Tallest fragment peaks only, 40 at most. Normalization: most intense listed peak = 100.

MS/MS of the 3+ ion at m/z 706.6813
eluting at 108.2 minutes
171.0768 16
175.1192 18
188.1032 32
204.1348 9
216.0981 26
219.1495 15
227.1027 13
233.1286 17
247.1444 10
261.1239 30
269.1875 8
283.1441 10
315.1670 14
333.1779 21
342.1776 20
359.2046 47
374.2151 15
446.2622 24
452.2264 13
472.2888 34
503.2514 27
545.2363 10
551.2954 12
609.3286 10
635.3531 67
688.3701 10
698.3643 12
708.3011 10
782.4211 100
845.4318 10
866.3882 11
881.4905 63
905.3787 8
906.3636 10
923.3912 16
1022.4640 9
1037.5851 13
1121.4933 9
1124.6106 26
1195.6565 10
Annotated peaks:
m/z 175.1192: y1 +R
m/z 359.2046: y3 +PS
m/z 472.2888: y4 +L
m/z 635.3531: y5 +Y
m/z 782.4211: y6 +F
m/z 881.4905: y7 +V
m/z 1037.5851: y9 +GV
m/z 1124.6106: y10 +S
m/z 1195.6565: y11 +A
m/z 216.0981: b2 +NT
m/z 923.3912: b8
m/z 342.1776: y3-17
m/z 905.3787: b8-18
m/z 906.3636: b8-17
m/z 188.1032: a2
m/z 219.1495: VF-28 internal
m/z 227.1027: PE internal
m/z 247.1444: VF internal
m/z 315.1670: ASGV internal
m/z 545.2363: PEFGN internal
m/z 708.3011: PEFGNY internal
Likeliest peptide: NTPEFGNYASGVVFYLPSR, probability 0.99
Modified residues: none
Formula: C98H140N24O29
Calculated monoisotopic mass: 2117.0218 Da
Error: +0.1 ppm
Matched intensity: 67%
Order not shown by the fragments: N1-T2, P3-Y8, G11-V12, P17-S18

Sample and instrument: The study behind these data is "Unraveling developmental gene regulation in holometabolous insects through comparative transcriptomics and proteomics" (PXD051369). Sample origin: Bombyx mori. Experimental condition: material: whole animal; time: egg, freshly laid (white); stage: egg. The peptides come from proteins digested with trypsin. Run on Orbitrap Exploris 480, fragmented with HCD.